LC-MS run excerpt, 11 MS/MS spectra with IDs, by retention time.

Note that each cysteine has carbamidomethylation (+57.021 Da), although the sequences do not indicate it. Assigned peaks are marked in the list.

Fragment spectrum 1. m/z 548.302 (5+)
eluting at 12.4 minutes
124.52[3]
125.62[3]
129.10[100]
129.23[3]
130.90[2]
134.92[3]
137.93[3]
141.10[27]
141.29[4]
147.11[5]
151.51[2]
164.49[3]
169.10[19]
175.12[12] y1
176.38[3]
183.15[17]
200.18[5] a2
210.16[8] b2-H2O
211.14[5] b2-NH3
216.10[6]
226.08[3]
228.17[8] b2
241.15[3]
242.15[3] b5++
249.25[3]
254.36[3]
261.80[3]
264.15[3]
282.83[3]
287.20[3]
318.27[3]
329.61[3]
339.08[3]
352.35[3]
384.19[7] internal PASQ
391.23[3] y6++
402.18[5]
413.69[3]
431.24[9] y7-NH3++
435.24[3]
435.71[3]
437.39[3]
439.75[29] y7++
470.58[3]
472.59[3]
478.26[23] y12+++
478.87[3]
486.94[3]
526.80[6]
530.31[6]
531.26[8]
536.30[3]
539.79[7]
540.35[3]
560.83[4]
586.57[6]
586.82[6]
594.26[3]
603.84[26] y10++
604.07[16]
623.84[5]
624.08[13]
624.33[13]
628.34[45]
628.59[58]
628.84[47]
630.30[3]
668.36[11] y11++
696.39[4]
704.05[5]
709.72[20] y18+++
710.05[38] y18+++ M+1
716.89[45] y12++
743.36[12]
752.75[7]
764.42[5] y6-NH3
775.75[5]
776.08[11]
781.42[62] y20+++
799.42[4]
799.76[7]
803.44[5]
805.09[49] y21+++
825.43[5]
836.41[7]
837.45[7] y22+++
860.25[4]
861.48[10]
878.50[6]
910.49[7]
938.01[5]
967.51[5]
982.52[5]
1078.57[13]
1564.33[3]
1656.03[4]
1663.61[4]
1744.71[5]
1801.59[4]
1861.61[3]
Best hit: KVPASQPRPESKPESQIPPQRPQR (highly likely)
Bond coverage: 11 of 23
Organism: Homo sapiens
Measured neutral mass: 2736.474 Da

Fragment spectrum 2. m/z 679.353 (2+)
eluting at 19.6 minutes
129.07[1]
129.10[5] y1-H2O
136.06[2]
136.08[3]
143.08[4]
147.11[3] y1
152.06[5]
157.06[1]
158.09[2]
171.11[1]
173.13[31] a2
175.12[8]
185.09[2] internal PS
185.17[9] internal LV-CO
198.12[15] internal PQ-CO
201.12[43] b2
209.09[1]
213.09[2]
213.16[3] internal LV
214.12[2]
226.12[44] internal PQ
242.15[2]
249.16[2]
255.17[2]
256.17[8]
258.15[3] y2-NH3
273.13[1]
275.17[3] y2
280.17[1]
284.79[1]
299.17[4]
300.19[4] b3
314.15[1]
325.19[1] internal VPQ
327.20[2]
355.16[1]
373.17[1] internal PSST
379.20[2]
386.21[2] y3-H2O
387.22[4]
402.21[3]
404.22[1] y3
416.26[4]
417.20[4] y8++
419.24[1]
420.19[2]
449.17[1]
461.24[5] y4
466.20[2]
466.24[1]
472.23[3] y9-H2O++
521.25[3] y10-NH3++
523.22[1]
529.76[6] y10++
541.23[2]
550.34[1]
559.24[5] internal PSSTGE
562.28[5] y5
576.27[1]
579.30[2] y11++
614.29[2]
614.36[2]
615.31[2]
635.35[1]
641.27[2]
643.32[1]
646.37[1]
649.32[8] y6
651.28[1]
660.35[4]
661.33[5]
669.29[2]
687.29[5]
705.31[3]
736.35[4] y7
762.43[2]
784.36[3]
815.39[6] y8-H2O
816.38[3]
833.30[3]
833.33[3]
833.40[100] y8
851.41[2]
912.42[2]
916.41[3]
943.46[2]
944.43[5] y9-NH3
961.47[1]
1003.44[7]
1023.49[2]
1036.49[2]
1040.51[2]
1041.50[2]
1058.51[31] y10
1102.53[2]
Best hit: SLVPQPSSTGEQK (almost certain)
Bond coverage: 10 of 12
Organism: Homo sapiens
Measured neutral mass: 1356.691 Da

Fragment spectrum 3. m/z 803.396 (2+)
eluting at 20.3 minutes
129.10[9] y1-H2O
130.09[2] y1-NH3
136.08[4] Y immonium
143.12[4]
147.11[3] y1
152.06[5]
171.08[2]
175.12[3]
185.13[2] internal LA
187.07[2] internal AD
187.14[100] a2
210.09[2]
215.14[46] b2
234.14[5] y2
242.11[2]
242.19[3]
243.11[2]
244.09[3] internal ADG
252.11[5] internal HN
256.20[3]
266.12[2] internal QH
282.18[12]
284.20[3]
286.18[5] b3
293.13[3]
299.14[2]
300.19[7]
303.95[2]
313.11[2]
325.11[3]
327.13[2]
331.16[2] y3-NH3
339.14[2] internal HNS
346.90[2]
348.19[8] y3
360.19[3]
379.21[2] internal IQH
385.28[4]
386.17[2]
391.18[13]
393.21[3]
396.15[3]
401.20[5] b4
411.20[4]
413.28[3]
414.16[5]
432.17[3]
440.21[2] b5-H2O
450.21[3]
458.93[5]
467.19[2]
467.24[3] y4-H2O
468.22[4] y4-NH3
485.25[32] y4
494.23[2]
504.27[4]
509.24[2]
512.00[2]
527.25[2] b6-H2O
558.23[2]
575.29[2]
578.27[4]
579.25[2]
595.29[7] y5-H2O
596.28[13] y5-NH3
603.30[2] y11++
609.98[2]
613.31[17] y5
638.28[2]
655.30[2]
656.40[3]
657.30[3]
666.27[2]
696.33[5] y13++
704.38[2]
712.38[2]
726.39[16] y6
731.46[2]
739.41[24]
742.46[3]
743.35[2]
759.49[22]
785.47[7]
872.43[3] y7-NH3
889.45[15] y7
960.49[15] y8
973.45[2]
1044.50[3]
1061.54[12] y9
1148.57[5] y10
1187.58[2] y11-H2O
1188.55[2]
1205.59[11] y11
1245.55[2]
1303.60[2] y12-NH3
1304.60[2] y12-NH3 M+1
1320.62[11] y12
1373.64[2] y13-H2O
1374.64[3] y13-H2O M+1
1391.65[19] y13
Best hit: TLADGSTAYIQHNSK (almost certain)
Bond coverage: 13 of 14
Organism: Homo sapiens
Measured neutral mass: 1604.777 Da

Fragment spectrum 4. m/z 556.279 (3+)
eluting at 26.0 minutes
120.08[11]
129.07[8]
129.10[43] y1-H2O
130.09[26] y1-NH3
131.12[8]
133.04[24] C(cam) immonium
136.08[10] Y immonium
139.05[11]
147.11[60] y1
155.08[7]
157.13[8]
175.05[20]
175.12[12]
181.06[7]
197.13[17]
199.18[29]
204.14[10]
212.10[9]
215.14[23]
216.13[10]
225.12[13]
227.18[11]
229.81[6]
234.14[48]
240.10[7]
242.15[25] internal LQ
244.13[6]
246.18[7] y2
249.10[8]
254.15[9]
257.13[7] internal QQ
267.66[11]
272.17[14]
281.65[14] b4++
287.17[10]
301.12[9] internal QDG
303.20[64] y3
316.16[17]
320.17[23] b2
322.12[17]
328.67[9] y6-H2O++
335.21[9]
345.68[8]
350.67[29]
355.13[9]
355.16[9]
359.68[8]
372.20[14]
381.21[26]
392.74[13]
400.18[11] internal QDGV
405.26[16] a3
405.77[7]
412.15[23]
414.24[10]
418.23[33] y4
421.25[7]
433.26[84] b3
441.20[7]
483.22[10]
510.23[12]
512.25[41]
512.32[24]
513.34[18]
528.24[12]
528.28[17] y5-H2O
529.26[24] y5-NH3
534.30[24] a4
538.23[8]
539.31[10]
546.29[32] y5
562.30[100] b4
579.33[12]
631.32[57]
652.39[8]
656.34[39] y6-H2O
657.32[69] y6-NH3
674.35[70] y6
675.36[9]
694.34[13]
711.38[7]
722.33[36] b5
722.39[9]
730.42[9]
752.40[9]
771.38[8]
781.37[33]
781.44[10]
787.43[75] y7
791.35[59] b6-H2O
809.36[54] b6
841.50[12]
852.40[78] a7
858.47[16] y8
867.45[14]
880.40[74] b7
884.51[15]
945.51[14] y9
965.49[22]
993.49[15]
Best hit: RYLECSALQQDGVK (almost certain)
Bond coverage: 12 of 13
Organism: Homo sapiens
Measured neutral mass: 1665.815 Da

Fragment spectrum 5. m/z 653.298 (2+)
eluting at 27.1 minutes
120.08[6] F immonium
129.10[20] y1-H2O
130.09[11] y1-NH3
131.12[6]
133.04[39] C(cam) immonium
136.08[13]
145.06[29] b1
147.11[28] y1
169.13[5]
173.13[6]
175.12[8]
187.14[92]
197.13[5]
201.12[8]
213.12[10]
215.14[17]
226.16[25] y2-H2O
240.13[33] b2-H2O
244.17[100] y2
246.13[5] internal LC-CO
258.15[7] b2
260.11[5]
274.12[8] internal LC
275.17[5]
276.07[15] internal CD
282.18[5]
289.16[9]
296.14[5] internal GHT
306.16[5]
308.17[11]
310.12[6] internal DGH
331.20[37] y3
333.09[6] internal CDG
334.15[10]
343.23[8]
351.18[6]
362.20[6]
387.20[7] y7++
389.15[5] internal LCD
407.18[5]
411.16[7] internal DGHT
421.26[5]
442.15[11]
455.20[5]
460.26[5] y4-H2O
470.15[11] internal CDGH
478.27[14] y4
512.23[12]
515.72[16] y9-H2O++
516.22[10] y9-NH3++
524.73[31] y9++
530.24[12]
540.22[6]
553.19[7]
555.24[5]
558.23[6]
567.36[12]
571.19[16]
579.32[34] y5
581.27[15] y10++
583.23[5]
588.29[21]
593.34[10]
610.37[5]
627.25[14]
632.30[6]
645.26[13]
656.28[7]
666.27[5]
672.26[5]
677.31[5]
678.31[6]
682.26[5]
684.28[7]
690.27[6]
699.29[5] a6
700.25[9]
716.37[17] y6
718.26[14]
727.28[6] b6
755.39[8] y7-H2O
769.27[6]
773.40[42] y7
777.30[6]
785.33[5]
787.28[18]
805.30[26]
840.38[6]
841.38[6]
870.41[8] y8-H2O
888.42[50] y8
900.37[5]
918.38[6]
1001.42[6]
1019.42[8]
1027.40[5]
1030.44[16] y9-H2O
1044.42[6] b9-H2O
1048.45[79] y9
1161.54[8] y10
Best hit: (+43.01)-TLCDGHTFSPK (almost certain)
Bond coverage: 10 of 10
Organism: Homo sapiens
Measured neutral mass: 1304.581 Da

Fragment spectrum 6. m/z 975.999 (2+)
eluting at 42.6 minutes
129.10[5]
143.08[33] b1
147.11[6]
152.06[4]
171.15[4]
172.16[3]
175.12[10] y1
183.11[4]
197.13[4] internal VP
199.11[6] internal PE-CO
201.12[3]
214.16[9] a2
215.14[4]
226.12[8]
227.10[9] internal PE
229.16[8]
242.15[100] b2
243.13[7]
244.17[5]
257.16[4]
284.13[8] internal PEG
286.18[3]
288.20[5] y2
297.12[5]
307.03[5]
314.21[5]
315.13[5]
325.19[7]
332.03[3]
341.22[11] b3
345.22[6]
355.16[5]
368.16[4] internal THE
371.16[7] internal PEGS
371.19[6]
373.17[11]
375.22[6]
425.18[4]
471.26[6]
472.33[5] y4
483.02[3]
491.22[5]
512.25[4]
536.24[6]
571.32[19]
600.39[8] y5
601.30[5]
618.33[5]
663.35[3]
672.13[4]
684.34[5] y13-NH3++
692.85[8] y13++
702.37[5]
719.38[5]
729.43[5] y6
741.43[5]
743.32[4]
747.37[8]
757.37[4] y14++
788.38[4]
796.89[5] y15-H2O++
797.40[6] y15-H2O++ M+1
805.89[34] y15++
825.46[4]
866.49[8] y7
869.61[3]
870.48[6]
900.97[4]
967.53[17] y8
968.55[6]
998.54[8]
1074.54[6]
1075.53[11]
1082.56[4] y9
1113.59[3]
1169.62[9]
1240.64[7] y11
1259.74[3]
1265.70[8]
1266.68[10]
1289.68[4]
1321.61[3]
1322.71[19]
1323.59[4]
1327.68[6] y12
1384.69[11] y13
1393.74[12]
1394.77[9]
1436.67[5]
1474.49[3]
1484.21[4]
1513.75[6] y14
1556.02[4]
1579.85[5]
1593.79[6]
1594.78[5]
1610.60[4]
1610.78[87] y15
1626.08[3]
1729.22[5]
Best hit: (+43.01)-VVVPEGSASDTHEQAILR (almost certain)
Bond coverage: 15 of 17
Organism: Homo sapiens
Measured neutral mass: 1949.983 Da

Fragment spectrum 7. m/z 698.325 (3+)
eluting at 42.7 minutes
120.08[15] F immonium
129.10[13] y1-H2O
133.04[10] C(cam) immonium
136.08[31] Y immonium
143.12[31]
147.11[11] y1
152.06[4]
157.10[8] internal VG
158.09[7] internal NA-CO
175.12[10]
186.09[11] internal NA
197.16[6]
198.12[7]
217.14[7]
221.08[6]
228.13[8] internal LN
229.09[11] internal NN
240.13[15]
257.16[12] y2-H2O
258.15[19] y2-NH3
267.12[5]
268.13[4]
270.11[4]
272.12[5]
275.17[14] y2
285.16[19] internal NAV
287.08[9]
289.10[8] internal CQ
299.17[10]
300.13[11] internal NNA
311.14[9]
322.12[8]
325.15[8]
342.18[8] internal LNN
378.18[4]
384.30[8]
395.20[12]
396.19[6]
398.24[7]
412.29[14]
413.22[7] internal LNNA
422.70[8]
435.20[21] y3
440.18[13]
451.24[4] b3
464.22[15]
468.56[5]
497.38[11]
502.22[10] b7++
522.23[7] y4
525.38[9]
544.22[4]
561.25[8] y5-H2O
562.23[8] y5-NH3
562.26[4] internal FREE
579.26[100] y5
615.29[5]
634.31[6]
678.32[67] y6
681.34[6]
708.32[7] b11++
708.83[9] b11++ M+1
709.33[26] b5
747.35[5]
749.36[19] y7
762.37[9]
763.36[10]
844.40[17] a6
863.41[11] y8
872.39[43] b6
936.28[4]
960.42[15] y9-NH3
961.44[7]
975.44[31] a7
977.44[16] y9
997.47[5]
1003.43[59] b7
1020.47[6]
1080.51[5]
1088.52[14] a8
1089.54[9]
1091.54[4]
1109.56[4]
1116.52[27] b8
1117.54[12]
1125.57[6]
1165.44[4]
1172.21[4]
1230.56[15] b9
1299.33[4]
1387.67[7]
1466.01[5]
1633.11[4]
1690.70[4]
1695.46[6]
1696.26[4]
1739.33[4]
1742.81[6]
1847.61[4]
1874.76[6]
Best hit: FFREEYMLNNAVGSCQK (almost certain)
Bond coverage: 13 of 16
Organism: Homo sapiens
Measured neutral mass: 2091.953 Da

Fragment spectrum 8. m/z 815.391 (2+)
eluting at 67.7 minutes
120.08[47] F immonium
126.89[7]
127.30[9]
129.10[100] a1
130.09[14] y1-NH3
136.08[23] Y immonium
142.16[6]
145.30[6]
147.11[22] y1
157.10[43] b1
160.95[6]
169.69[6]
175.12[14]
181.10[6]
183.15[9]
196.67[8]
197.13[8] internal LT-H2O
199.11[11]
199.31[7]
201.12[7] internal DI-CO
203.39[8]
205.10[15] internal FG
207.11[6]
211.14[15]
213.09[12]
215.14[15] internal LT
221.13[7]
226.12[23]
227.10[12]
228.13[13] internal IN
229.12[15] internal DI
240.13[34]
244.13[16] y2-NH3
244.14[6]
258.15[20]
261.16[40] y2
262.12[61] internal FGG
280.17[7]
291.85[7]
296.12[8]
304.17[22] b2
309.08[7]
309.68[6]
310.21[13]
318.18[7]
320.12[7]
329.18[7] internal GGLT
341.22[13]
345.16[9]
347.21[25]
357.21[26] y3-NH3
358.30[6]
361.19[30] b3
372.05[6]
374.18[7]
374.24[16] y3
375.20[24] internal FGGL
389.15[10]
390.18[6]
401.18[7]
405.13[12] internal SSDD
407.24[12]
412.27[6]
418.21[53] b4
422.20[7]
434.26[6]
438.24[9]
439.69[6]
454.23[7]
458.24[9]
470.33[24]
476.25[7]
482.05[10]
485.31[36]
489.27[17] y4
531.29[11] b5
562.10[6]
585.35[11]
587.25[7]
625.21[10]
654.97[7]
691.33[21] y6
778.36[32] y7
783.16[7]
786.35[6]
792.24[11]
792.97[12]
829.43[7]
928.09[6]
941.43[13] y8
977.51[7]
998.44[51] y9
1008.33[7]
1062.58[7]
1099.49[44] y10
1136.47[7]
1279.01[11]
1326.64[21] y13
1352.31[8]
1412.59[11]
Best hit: (+43.01)-IFGGLTGYSSDDINK (almost certain)
Bond coverage: 13 of 14
Organism: Homo sapiens
Measured neutral mass: 1628.767 Da

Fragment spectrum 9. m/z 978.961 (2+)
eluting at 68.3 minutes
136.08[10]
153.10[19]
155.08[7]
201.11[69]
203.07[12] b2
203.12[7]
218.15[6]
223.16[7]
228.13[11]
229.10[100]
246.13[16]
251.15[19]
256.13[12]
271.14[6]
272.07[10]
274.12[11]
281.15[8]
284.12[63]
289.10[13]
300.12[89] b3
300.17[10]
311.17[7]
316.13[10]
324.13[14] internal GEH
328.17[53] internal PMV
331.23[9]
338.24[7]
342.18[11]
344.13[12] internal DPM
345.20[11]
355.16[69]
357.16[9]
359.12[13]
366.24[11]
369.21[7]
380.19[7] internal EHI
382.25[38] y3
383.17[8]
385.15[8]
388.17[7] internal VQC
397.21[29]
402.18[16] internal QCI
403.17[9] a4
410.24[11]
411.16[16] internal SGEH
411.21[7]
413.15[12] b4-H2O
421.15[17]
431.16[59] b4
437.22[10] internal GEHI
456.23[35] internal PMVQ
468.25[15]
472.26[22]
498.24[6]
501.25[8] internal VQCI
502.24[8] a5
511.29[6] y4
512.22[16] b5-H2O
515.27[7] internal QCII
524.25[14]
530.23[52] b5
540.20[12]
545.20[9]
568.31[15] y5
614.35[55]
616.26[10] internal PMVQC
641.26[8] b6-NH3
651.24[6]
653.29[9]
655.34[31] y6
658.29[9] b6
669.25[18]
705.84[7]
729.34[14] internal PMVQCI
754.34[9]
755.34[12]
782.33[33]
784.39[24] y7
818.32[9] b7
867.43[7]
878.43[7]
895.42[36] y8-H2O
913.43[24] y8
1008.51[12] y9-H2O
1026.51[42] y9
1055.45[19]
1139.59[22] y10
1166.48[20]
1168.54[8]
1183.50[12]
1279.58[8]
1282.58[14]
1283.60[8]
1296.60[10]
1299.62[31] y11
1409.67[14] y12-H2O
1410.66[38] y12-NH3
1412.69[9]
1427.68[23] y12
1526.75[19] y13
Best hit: SDPMVQCIIEESGEHII (highly likely)
Bond coverage: 13 of 16
Organism: Homo sapiens
Measured neutral mass: 1955.907 Da

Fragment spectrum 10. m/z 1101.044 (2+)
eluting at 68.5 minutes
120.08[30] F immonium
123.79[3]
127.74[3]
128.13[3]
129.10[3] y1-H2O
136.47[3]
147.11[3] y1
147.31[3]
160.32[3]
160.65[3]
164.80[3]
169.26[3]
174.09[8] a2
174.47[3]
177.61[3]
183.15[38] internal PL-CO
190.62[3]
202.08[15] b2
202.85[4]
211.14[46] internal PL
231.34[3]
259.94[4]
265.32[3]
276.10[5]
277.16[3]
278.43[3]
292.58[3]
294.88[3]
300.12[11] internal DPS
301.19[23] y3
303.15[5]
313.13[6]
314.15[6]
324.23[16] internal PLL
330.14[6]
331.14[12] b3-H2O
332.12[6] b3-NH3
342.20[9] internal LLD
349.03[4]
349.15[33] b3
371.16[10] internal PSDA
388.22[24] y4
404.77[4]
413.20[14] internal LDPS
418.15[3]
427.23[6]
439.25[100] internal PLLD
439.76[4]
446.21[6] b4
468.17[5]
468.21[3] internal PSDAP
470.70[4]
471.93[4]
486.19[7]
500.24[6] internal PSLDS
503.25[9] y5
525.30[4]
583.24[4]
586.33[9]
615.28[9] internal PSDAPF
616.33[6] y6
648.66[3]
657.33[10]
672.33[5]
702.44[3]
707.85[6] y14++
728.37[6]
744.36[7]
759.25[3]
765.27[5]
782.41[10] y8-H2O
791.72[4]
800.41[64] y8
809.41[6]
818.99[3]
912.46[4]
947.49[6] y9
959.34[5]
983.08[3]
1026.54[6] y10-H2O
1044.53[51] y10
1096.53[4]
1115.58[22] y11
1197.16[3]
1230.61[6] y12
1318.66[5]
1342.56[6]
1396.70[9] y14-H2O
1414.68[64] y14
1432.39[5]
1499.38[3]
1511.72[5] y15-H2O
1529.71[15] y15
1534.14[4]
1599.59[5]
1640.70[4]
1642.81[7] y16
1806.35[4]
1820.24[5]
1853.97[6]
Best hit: NSFPLLDPSDAPFPSLDSPGK (almost certain)
Bond coverage: 16 of 20
Organism: Homo sapiens
Measured neutral mass: 2200.073 Da

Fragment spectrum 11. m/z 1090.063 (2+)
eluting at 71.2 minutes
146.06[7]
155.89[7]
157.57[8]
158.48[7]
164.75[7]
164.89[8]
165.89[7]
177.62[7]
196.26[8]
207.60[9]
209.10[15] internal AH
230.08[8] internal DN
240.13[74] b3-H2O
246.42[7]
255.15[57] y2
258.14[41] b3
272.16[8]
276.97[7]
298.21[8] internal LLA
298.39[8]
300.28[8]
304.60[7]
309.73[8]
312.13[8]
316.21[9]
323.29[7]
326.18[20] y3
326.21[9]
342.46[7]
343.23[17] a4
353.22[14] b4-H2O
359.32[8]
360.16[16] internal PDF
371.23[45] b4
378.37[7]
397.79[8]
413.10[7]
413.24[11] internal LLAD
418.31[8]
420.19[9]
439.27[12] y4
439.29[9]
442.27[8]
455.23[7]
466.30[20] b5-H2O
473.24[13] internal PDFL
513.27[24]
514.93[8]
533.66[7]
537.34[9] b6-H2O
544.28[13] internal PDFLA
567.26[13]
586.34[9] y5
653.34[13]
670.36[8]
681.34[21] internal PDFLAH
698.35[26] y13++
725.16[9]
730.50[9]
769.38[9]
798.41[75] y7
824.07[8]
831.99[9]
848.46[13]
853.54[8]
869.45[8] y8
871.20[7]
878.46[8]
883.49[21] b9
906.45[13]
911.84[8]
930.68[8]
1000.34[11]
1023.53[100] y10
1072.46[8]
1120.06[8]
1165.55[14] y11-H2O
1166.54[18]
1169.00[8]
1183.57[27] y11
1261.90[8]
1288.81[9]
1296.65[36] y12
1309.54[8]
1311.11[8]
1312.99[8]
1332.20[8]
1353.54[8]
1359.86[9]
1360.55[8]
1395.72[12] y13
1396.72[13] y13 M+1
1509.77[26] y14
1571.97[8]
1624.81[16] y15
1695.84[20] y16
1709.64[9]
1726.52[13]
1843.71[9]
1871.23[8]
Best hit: GTVLLADNVICPGAPDFLAHV (almost certain)
Bond coverage: 15 of 20
Organism: Homo sapiens
Measured neutral mass: 2178.111 Da

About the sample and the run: The biological material was derived from Homo sapiens. Conditions of this sample: clinical group: histologically normal; time: adult; material: monocytes; extract: basic reversed-phase peptide fractionation; method: basic reversed-phase fractionation, LTQ Orbitrap Elite; fraction: 19. Fragmentation used: HCD.